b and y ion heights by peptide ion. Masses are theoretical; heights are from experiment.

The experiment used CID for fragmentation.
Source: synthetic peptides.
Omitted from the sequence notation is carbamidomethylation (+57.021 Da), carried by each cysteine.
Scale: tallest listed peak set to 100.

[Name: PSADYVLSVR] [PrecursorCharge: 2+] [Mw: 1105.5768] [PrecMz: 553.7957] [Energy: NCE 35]
175.119 | 5 y1
185.092 | 14 b2
256.129 | 8 b3
274.187 | 9 y2
287.190 | 1 y5^2+
361.219 | 36 y3
368.721 | 1 y6^2+
371.156 | 51 b4
426.235 | 1 y7^2+
461.753 | 1 y8^2+
474.303 | 100 y4
505.269 | 1 y9^2+
534.219 | 21 b5
573.372 | 58 y5
633.288 | 20 b6
736.435 | 75 y6
746.372 | 15 b7
833.404 | 4 b8
851.462 | 42 y7
922.499 | 79 y8
932.472 | 2 b9
1009.531 | 48 y9

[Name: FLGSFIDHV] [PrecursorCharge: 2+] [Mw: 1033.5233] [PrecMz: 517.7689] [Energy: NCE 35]
242.132 | 1 y4^2+
255.145 | 3 y2
261.160 | 35 b2
318.181 | 4 b3
359.182 | 1 y6^2+
370.172 | 12 y3
405.213 | 8 b4
444.235 | 7 y8^2+
459.229 | 18 b8^2+
483.256 | 14 y4
552.282 | 5 b5
630.325 | 13 y5
665.366 | 6 b6
717.357 | 8 y6
774.378 | 100 y7
780.393 | 1 b7
887.462 | 3 y8
917.452 | 2 b8

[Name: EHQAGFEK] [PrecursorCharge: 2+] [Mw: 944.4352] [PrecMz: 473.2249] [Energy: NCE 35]
147.113 | 9 y1
262.117 | 1 b5^2+
267.109 | 26 b2
276.145 | 7 y5^2+
276.155 | 7 y2
335.651 | 4 b6^2+
340.174 | 1 y6^2+
395.167 | 26 b3
400.172 | 7 b7^2+
408.704 | 42 y7^2+
423.224 | 7 y3
480.245 | 36 y4
523.226 | 4 b5
551.282 | 56 y5
670.294 | 5 b6
679.341 | 100 y6
799.337 | 14 b7
816.400 | 1 y7

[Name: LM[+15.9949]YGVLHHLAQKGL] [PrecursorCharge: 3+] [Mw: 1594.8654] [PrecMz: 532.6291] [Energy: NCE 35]
159.113 | 1 y3^2+
189.123 | 1 y2
223.142 | 1 y4^2+
261.127 | 5 b2
315.203 | 1 y6^2+
317.218 | 1 y3
383.732 | 4 y7^2+
415.715 | 1 b7^2+
424.190 | 2 b3
445.277 | 1 y4
452.262 | 3 y8^2+
481.212 | 1 b4
484.245 | 4 b8^2+
508.804 | 4 y9^2+
516.314 | 4 y5
540.787 | 1 b9^2+
558.338 | 2 y10^2+
576.305 | 1 b10^2+
580.280 | 1 b5
586.849 | 10 y11^2+
629.398 | 3 y6
640.334 | 1 b11^2+
668.380 | 100 y12^2+
693.364 | 1 b6
704.382 | 4 b12^2+
732.893 | 2 b13^2+
741.898 | 11 y13^2+
766.457 | 2 y7
830.423 | 2 b7
903.516 | 1 y8
967.482 | 1 b8
1016.600 | 1 y9
1080.566 | 1 b9
1115.668 | 1 y10
1151.603 | 1 b10
1172.690 | 1 y11
1279.662 | 1 b11

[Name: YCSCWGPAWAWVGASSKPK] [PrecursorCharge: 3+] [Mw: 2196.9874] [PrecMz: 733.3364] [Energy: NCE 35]
230.150 | 1 y4^2+
244.166 | 1 y2
273.666 | 1 y5^2+
309.184 | 1 y6^2+
324.101 | 10 b2
372.261 | 1 y3
387.229 | 1 y8^2+
411.133 | 1 b3
459.293 | 2 y4
480.269 | 2 y9^2+
546.325 | 2 y5
571.164 | 1 b4
608.827 | 2 y11^2+
617.362 | 3 y6
644.346 | 3 y12^2+
674.383 | 10 y7
692.872 | 6 y13^2+
721.383 | 50 y14^2+
757.243 | 3 b5
773.452 | 2 y8
814.423 | 21 y15^2+
894.438 | 16 y16^2+
911.317 | 2 b7
937.954 | 100 y17^2+
959.531 | 3 y9
977.922 | 2 b17^2+
982.355 | 2 b8
1017.969 | 3 y18^2+
1026.448 | 2 b18^2+
1030.568 | 2 y10
1168.434 | 1 b9
1216.647 | 1 y11
1239.471 | 1 b10
1287.684 | 1 y12
1384.737 | 1 y13
1425.550 | 1 b11
1524.619 | 1 b12
1627.838 | 1 y15

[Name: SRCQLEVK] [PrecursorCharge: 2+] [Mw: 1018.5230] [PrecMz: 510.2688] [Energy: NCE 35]
147.113 | 5 y1
244.140 | 3 b2
246.181 | 33 y2
266.618 | 1 b4^2+
323.160 | 2 b5^2+
375.224 | 8 y3
404.171 | 4 b3
437.216 | 6 b7^2+
488.308 | 37 y4
532.230 | 6 b4
616.366 | 5 y5
645.314 | 28 b5
774.356 | 100 b6
776.397 | 9 y6
873.425 | 44 b7
932.498 | 1 y7